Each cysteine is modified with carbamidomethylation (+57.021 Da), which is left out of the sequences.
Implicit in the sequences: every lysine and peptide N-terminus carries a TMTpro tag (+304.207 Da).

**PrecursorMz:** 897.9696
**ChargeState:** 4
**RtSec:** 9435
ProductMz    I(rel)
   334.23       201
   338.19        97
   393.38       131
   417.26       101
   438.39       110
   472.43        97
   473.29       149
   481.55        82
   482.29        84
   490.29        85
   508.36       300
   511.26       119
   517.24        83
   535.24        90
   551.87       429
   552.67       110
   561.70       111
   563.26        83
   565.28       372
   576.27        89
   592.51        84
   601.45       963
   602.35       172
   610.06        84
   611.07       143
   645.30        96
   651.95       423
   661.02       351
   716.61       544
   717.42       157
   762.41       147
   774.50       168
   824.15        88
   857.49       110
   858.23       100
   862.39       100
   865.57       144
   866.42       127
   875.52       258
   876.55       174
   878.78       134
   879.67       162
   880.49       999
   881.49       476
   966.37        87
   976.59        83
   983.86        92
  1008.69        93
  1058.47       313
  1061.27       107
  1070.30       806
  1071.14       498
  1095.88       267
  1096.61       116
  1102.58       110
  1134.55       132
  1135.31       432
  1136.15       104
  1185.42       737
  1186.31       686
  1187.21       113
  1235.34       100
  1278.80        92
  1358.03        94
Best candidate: SPSWISASVTEPLEQVEAEAALLTEEVLER via the M+1 peak, fair, 80% or SPSWISASVTEPLEQ(+0.98)VEAEAALLTEEVLER, speculative, 5%
A deamidated peptide is hard to tell from a heavier isotope of the unmodified one.
Taxon: Homo sapiens
Assignments (best match): 417.26 y3 | 438.39 y7²⁺ or b5²⁺ | 576.27 b3 | 645.30 y5 | 661.02 b10²⁺ | 762.41 b4 | 774.50 y6 | 857.49 b5-H2O or y7-H2O | 875.52 y7 or b5 | 1008.69 b16²⁺ | 1070.30 y19²⁺ | 1102.58 b8-H2O | 1134.55 y20²⁺ | 1185.42 y21²⁺

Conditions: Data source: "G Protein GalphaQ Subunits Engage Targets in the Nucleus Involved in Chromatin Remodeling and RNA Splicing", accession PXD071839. organism=Homo sapiens. Experimental condition: strain: HEK293A; material: cells; extract: streptavidin pulldown of biotinylated proteins; multiplexed conditions: Galphaq(Q209L)-TurboID, Galphaq(wild type)-TurboID, TurboID-CaaX control. Protease used: trypsin. The instrument was Orbitrap Fusion, and the fragmentation method was CID. Fragment masses are of low resolution, good to about 0.5 m/z.